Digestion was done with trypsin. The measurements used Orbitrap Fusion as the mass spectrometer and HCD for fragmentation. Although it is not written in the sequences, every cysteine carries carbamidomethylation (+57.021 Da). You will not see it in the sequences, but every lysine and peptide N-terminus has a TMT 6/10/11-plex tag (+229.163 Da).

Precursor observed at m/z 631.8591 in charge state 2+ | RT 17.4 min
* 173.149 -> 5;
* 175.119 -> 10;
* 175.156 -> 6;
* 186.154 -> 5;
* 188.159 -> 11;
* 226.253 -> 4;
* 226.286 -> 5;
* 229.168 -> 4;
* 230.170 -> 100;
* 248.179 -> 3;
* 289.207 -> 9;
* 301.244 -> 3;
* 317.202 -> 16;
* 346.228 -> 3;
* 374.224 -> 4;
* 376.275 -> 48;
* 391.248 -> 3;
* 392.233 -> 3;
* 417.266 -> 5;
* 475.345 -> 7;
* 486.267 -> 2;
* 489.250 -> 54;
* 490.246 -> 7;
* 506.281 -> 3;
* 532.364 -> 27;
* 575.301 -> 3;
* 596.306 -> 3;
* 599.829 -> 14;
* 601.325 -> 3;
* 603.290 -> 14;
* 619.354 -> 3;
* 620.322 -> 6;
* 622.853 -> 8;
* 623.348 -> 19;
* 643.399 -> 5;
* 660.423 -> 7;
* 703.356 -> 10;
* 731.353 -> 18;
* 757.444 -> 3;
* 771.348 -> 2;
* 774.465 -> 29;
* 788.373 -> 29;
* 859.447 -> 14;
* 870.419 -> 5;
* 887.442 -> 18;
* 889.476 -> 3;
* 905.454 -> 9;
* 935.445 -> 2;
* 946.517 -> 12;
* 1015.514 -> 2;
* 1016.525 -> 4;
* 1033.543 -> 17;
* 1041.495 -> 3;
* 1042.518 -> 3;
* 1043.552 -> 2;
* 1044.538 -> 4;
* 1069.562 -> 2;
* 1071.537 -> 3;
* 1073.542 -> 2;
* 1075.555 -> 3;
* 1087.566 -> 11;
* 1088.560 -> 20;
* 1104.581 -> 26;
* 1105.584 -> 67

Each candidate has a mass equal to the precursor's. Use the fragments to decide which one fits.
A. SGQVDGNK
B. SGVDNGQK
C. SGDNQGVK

Candidate C. A count of matched b and y ions gives 5 for A, 5 for B and 13 for C.

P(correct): 99%
Peak annotations:
ion	m/z
cleaved tag	230.170
b3	489.250
y1	376.275
b6	788.373
y5	774.465
y3	532.364
p-NH3^2	623.348
b5	731.353
b7	887.442
b1	317.202
b4	603.290
a7	859.447
y7	946.517
a5	703.356
a1	289.207
p-H2O^2	622.853
y2	475.345
y4	660.423
b7-NH3	870.419
y4-NH3	643.399
b2	374.224
y5-NH3	757.444
a4	575.301
a2	346.228
b6-NH3	771.348